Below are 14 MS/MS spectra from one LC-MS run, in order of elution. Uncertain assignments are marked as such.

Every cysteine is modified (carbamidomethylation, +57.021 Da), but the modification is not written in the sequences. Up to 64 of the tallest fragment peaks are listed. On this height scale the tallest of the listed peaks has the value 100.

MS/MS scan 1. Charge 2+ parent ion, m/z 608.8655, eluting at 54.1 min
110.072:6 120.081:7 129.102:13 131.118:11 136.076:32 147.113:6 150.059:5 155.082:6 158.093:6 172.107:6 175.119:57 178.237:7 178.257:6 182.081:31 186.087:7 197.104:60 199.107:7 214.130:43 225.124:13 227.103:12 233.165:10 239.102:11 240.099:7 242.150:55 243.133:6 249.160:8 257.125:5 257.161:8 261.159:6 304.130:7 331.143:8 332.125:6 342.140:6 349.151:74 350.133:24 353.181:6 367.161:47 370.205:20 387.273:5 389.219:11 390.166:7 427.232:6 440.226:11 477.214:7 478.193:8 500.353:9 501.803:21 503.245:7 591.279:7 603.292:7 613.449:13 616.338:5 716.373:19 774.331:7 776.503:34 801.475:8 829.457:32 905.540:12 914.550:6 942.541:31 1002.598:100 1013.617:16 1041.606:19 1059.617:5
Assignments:
ion	m/z
y1 +R	175.119
y3 +LV	387.273
y4 +I	500.353
y6 +YL	776.503
y7 +E	905.540
y8 +P	1002.598
y8^2	501.803
b2 +GR	214.130
b4 +PE	440.226
b5 +Y	603.292
b6 +L	716.373
b7 +I	829.457
b8 +L	942.541
b9 +V	1041.606
y1-17	158.093
y2-17	257.161
b2-17	197.104
a8	914.550
a9	1013.617
internal PE-28	199.107
internal PE	227.103
internal PEY	390.166
internal PEYLI	616.338
Imm-Y	136.076
What it could be: {"GRPEYLILVR at M+1": "99%"}
Chemical formula: C56H94N16O14
Explained intensity: 53%
Taxon: Moorella thermoacetica
Stretches of unproven order: G1-R2

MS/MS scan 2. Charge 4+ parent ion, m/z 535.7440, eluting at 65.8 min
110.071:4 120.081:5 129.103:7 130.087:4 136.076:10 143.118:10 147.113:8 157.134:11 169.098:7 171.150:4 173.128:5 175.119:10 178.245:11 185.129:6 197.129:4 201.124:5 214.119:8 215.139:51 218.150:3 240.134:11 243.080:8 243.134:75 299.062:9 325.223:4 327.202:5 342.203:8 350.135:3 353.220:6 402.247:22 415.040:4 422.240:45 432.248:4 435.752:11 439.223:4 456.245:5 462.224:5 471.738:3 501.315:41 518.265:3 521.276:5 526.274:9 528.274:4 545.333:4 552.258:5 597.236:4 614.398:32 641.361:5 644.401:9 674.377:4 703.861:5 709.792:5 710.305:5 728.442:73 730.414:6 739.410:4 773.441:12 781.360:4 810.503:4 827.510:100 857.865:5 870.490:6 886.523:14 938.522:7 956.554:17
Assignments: nothing assigned
What it could be: unidentified

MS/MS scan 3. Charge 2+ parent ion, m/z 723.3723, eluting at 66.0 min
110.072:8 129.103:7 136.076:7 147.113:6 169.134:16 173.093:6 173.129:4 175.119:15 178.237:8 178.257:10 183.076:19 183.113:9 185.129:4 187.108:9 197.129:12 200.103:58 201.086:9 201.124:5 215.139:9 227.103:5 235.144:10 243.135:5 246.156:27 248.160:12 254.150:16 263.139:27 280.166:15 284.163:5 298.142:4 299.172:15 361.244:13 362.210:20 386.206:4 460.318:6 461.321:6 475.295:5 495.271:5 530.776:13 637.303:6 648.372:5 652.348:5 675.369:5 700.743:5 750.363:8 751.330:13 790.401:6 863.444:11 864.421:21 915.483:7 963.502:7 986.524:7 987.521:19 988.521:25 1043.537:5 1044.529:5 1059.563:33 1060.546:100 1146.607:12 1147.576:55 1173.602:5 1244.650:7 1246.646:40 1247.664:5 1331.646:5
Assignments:
ion	m/z
y1 +R	175.119
y2 +A	246.156
y7	864.421
y9 +PV	1060.546
y9^2	530.776
y10 +S	1147.576
y11 +V	1246.646
b2 +AQ	200.103
b3 +V	299.172
b4 +S	386.206
b2-17	183.076
internal PV-28	169.134
internal VS	187.108
internal PV	197.129
internal VSP	284.163
What it could be: {"AQVSPVLNFEN[Deamidated]AR": "95%"}
Chemical formula: C63H100N18O21
Mass error: -0.7 ppm
Explained intensity: 48%
Stretches of unproven order: A1-Q2, P5-V6, L7-N11

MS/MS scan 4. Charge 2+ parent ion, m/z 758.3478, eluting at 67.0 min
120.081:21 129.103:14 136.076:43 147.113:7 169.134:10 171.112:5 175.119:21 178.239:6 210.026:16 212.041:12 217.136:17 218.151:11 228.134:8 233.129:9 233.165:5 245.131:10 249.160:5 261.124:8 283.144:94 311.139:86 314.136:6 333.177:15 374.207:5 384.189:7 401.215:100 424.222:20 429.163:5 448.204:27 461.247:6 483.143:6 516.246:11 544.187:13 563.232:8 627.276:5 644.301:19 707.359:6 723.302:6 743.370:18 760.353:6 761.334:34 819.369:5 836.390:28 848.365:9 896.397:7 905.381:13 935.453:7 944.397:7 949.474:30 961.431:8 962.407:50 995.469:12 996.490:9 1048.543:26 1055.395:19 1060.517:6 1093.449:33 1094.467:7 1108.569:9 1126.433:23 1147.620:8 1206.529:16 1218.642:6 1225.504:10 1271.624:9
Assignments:
ion	m/z
y1 +K	147.113
y2 +A	218.151
y3 +N[Deamidated]	333.177
y7	760.353
y10 +GGS	961.431
b2 +YF	311.139
b3 +L	424.222
y1-18	129.103
y10-17	944.397
a2	283.144
internal PTD	314.136
Imm-F	120.081
Imm-Y	136.076
What it could be: {"YFLMGGSPTDNN[Deamidated]AK": "85%", "YFLMGGSPTDN[Deamidated]NAK": "15%"}
The doubt is over which residue is modified.
Chemical formula: C66H98N16O23S
Mass error: +6.5 ppm
Explained intensity: 31%
Taxon: Moorella thermoacetica
Stretches of unproven order: Y1-F2, G5-S7, P8-N11

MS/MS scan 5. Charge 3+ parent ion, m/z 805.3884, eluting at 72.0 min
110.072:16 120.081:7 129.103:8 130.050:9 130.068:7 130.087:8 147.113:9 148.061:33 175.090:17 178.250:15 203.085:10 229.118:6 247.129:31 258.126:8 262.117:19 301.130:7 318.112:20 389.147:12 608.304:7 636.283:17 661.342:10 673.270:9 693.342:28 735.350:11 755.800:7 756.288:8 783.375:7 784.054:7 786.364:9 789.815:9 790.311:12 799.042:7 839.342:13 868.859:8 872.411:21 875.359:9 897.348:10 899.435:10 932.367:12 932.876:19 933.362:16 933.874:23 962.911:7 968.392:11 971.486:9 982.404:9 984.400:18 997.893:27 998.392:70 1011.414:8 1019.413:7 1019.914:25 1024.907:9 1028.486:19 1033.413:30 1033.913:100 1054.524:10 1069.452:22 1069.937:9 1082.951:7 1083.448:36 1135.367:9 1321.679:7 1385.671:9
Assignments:
ion	m/z
y1 +K	147.113
y6	636.283
y7 +V	735.350
y8 +H	872.411
y9 +V	971.486
y13	1385.671
y13^2	693.342
b2 +WA	258.126
b5 +YHD	673.270
b6 +I	786.364
b7 +L	899.435
b8 +E	1028.486
y1-18	129.103
y1-17	130.087
y10-64	1054.524
y13-64	1321.679
y13-64^2	661.342
parent-18^3	799.042
Imm-H	110.072
What it could be: {"WAYHDILEPGIM[Oxidation]VHVSETGDK at M+1": "98%"}
Chemical formula: C108H161N27O34S
Explained intensity: 23%
Stretches of unproven order: W1-A2, Y3-D5, P9-M12, S16-D20

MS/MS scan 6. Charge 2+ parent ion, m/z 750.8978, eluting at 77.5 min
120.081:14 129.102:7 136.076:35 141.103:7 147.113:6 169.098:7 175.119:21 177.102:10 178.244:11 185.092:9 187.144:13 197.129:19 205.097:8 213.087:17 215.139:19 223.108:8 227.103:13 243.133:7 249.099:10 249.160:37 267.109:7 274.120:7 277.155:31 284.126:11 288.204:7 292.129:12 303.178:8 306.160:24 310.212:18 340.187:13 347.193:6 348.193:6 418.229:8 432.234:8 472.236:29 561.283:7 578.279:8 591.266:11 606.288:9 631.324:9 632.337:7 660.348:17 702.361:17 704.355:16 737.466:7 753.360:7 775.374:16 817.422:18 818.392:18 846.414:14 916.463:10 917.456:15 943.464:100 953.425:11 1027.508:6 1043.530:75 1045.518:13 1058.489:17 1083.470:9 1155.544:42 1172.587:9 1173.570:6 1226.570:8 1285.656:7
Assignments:
ion	m/z
y1 +R	175.119
y5	591.266
y6 +I	704.355
y9 +PEI	1043.530
y11 +LE	1285.656
b2 +IT	215.139
y10-17	1155.544
y10-17^2	578.279
b2-18	197.129
b3-18	310.212
a2	187.144
internal LEP	340.187
What it could be: {"ITLEPEIIMNGNR at M+1": "99%"}
Chemical formula: C64H110N18O21S
Explained intensity: 27%
Stretches of unproven order: I1-T2, L3-E4, P5-I7, M9-N12

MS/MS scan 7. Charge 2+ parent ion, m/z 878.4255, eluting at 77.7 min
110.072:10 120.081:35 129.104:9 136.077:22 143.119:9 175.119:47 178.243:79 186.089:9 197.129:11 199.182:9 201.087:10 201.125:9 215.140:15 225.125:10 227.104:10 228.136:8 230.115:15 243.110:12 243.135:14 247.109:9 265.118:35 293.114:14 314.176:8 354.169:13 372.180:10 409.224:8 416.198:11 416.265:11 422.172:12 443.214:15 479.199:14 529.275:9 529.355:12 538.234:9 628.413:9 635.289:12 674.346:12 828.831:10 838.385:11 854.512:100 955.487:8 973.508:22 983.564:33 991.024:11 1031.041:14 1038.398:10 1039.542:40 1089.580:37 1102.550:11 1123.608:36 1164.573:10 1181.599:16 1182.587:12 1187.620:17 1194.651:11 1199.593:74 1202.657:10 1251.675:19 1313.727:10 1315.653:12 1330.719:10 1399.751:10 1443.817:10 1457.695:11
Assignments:
ion	m/z
y1 +R	175.119
y5	529.355
y6 +V	628.413
y8 +PE	854.512
y9 +E	983.564
y11 +GM[Oxidation]	1187.620
y13 +GA	1315.653
b2 +EY	293.114
y11-64	1123.608
y12-64	1194.651
y13-64	1251.675
b3-18	422.172
b4-18	479.199
a2	265.118
internal GAG	186.089
Imm-F	120.081
Imm-Y	136.077
What it could be: {"EYFGAGM[Oxidation]EPEVAAIVR at M+1": "99%"}
Chemical formula: C78H119N19O25S
Explained intensity: 38%
Stretches of unproven order: E1-Y2, G4-A5, G6-M7, P9-E10, A12-V15

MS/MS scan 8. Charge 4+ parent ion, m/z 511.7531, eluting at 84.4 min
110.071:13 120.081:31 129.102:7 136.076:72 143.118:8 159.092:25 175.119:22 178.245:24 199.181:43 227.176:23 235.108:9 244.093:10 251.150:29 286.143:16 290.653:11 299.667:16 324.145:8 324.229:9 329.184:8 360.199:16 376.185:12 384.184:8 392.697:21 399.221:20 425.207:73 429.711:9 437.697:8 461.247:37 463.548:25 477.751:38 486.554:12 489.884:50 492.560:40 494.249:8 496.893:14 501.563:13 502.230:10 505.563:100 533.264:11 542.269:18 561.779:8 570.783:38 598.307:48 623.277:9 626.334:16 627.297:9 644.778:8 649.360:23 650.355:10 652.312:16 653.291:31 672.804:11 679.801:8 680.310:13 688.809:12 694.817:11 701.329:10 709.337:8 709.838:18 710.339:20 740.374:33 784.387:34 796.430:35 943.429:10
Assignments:
ion	m/z
y1 +R	175.119
y3 +GQ	360.199
y4 +T	461.247
y5 +H	598.307
y6 +W	784.387
y6^2	392.697
y8^2 +GL	477.751
y9^2 +E	542.269
y10^2 +G	570.783
y11^2 +Y	652.312
y12^2 +N	709.337
b2 +IH	251.150
b5 +DFI	626.334
b6 +N	740.374
y5-18^2	290.653
y6-17^2	384.184
y9-18^2	533.264
y10-18^2	561.779
b8-17	943.429
internal GEG	244.093
internal WH	324.145
internal DFI	376.185
internal GLWH	494.249
Imm-H	110.071
Imm-F	120.081
Imm-Y	136.076
Imm-W	159.092
y12^2 iso1	709.838
y12^2 iso2	710.339
What it could be: {"IHDFINYGEGLWHTGQR at M+1": "99%"}
Chemical formula: C93H131N27O26
Explained intensity: 47%
Stretches of unproven order: I1-H2, D3-I5, G10-L11, G15-Q16

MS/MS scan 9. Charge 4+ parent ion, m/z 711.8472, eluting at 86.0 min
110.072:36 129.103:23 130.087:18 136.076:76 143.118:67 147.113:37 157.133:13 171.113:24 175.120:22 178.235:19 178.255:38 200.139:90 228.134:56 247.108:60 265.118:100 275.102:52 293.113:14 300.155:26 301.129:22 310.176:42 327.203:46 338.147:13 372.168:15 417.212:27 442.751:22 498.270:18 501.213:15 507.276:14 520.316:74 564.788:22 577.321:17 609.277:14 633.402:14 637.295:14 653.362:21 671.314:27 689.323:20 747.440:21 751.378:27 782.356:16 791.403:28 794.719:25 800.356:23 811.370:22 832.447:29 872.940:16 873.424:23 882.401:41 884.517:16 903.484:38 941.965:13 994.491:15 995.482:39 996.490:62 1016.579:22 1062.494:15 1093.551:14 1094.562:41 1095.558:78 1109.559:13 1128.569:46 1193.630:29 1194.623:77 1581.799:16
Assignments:
ion	m/z
y1 +K	147.113
y2 +Y	310.176
y4 +PL	520.316
y5 +L	633.402
y6 +N	747.440
y7^2 +H	442.751
y8^2 +E	507.276
y9 +N[Deamidated]	1128.569
y9^2	564.788
y13	1581.799
y13^2	791.403
y14^2 +Y	872.940
y19^3	751.378
b2 +EY	293.113
y1-18	129.103
y1-17	130.087
y8-18^2	498.270
b2-18	275.102
b12-18^2	671.314
a2	265.118
internal GLE	300.155
internal EAH	338.147
internal AHY	372.168
internal EAHY	501.213
Imm-H	110.072
Imm-Y	136.076
What it could be: {"EYGLEGIEAHYPNEIN[Deamidated]EHNLPLYK at M+1": "90%"}
Chemical formula: C129H187N31O42
Explained intensity: 40%
Taxon: Moorella thermoacetica
Stretches of unproven order: E1-Y2, G3-E5, G6-H10, P12-I15, P21-L22

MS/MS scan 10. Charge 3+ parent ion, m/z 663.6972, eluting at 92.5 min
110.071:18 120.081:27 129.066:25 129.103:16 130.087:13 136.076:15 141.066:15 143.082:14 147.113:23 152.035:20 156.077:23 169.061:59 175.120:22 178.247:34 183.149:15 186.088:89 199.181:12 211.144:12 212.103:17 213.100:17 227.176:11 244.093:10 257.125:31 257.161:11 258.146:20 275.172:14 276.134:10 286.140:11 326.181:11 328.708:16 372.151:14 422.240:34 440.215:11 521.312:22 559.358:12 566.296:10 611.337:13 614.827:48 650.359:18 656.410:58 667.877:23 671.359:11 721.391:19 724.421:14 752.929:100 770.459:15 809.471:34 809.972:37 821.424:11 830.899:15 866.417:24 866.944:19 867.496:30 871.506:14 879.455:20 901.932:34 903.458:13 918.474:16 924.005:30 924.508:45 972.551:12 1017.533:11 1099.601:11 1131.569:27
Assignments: nothing assigned
What it could be: no peptide assigned

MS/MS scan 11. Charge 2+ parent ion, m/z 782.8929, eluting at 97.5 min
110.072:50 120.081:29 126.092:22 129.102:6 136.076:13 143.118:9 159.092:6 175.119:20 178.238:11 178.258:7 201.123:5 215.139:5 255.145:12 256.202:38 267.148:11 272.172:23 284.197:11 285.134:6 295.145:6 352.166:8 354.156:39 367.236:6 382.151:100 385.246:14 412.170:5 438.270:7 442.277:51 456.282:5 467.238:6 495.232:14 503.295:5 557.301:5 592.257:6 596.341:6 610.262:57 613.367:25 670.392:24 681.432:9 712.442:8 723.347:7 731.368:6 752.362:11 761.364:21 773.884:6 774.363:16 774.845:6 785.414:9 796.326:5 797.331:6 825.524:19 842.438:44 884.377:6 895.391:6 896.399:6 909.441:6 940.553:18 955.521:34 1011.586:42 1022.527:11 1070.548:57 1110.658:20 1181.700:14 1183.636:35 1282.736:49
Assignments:
ion	m/z
y1 +R	175.119
y2 +P	272.172
y4 +GI	442.277
y5 +D	557.301
y6 +I	670.392
y7 +D	785.414
y8 +G	842.438
y9 +L	955.521
y10 +D	1070.548
y11 +L	1183.636
b3 +FN[Ammonia-loss]H	382.151
b4 +L	495.232
b5 +D	610.262
b6 +L	723.347
b8 +GD	895.391
y2-17	255.145
b5-18	592.257
a3	354.156
a4	467.238
parent-18^2	773.884
Imm-H	110.072
Imm-F	120.081
b8 iso1	896.399
What it could be: {"FN[Ammonia-loss]HLDLGDIDGIPR": "70%"}

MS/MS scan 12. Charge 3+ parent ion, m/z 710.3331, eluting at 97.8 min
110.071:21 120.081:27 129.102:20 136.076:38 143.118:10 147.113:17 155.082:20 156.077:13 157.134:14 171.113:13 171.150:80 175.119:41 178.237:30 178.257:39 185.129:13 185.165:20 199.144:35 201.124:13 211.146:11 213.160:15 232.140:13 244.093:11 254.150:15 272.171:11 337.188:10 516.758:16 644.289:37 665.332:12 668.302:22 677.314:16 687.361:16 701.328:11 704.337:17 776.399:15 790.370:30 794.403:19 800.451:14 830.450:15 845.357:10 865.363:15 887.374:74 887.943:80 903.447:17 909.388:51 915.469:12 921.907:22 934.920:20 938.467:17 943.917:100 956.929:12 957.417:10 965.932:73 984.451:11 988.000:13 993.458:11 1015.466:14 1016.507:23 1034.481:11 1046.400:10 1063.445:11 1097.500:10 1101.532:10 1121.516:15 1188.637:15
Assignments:
ion	m/z
y1 +R	175.119
y6	794.403
y9 +MGD	1097.500
y15^2	845.357
y17^2 +GA	909.388
y18^2 +L	965.932
y18^3	644.289
y19^2 +V	1015.466
y19^3	677.314
b2 +VV	199.144
y6-18	776.399
y18-18^2	956.929
y18-17^2	957.417
a2	171.150
parent-18^3	704.337
Imm-F	120.081
What it could be: {"VVLGAGPTAVEMGDETELFR + a calcium ion in place of two protons (+37.947 Da) (site open)": "40%"}

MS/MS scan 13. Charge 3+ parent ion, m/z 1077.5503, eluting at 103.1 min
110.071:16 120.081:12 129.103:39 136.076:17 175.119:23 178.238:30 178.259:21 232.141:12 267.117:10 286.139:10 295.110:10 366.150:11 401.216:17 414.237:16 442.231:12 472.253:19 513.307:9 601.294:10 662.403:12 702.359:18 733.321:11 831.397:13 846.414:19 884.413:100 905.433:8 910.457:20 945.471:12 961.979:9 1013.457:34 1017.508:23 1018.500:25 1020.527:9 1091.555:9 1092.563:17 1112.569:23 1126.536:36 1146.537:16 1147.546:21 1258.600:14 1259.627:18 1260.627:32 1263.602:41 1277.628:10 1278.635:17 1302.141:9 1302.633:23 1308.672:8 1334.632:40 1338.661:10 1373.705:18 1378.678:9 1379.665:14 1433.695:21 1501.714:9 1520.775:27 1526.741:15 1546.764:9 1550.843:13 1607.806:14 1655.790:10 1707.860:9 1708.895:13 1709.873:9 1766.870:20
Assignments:
ion	m/z
y1 +R	175.119
y3 +PE	401.216
y4 +A	472.253
y5 +E	601.294
y8 +PGE	884.413
y9 +E	1013.457
y10 +L	1126.536
y11 +H	1263.602
y12 +A	1334.632
y13 +V	1433.695
y14 +L	1546.764
y15 +Y	1709.873
y16 +G	1766.870
y18^2 +GV	961.979
y21^2 +GPF	1112.569
y23^2 +YE	1258.600
y24^2 +S	1302.141
b4	414.237
b5 +V	513.307
y15-18^2	846.414
internal GEV	286.139
Imm-H	110.071
Imm-F	120.081
Imm-Y	136.076
y24^2 iso1	1302.633
What it could be: {"VKGEVLSYEGPFGVGYLVAHLEPGEEAPER at M+2": "99%"}
Chemical formula: C147H222N36O46
Explained intensity: 48%
Stretches of unproven order: V1-E4, Y8-E9, G10-F12, G13-V14, P23-E25, P28-E29

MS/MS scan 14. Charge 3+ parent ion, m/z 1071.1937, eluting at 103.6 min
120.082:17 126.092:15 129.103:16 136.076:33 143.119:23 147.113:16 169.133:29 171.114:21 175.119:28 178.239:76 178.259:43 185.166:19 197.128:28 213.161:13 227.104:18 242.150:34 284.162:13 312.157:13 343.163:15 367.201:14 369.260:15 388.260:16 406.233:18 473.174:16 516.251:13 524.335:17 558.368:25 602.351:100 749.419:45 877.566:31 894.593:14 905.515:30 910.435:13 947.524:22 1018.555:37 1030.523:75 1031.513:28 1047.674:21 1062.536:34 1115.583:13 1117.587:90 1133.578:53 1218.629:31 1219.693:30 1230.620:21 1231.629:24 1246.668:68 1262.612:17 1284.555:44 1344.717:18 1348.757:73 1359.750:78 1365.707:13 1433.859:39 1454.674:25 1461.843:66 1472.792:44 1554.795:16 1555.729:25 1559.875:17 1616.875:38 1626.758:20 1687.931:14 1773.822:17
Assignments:
ion	m/z
y1 +K	147.113
y4 +AAV	388.260
y6 +GI	558.368
y10	1030.523
y12 +TM	1262.612
b2 +AV	171.114
b3 +A	242.150
b9	1062.536
y1-18	129.103
y17-18^2	910.435
a2	143.119
Imm-Y	136.076
What it could be: {"AVAMYQELRPDVVTM[Oxidation]DITMPEMDGIAAVK at M+1": "70%", "AVAMYQELRPDVVTMDITM[Oxidation]PEMDGIAAVK at M+1": "15%", "AVAM[Oxidation]YQELRPDVVTMDITMPEMDGIAAVK at M+1": "5%"}
The doubt is over which residue is modified.

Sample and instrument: Sample from Moorella thermoacetica ATCC 39073. Sample conditions: strain: ATCC 39073. Digestion enzyme: trypsin. Acquired on Orbitrap Fusion Lumos with HCD.